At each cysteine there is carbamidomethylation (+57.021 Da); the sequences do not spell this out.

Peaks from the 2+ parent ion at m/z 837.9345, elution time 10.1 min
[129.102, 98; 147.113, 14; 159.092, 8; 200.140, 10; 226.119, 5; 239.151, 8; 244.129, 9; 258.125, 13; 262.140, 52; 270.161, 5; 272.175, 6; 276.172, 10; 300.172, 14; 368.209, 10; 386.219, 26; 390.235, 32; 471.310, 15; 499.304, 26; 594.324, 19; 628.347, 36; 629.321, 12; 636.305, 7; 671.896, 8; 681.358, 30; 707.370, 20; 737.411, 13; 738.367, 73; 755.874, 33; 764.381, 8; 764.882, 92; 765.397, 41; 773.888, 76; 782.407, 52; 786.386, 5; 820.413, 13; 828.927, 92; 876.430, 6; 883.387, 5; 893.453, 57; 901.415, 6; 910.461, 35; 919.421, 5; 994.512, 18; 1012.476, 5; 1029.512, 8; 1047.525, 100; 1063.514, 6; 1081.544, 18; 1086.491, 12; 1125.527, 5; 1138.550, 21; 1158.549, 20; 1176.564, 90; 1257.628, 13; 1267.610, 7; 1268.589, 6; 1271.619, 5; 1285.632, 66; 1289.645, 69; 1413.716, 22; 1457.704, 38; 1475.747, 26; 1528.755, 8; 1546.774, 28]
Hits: {"KAWLEHQTSGFKDK": 0.99}
PTMs: none
Molecular formula: C76H115N21O22
Calculated monoisotopic mass: 1673.8526 Da
Precursor error: +1.1 ppm
Share of listed intensity explained: 86%
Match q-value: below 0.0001
Source protein: Alpha-1,4 glucan phosphorylase (SMACR_09126, A0A8S8ZGG3)
Protein positions: 64-77
Peak annotations:
mz,ion
129.102,y1-H2O
147.113,y1
159.092,imm. W
200.140,b2
244.129,y2-H2O
258.125,internal-AW
262.140,y2
272.175,internal-WL-CO
276.172,internal-FK
300.172,internal-WL
368.209,b3-H2O
386.219,b3
390.235,y3
471.310,a4
499.304,b4
594.324,y5
628.347,b5
681.358,y6
707.370,b12 2+
737.411,a6
738.367,y12 2+
755.874,b13-H2O 2+
764.882,b13 2+
765.397,b6
773.888,y13 2+
782.407,y7
828.927,precursor-H2O 2+
876.430,b7-NH3
910.461,y8
994.512,b8
1029.512,y9-H2O
1047.525,y9
1081.544,b9
1158.549,y10-H2O
1176.564,y10
1267.610,b11-H2O
1285.632,b11
1289.645,y11
1413.716,b12
1457.704,y12-H2O
1528.755,b13
1546.774,y13

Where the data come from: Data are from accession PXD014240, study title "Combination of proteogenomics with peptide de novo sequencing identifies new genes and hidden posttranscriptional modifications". Species of origin: Sordaria macrospora. Sample conditions: strain: R19027 (wild type); genotype: wild type; genome: PRJNA391581; material: mycelium; time: 7 days; medium: BMM liquid medium; method: trypsin digestion, pH 8. Proteins were digested with trypsin.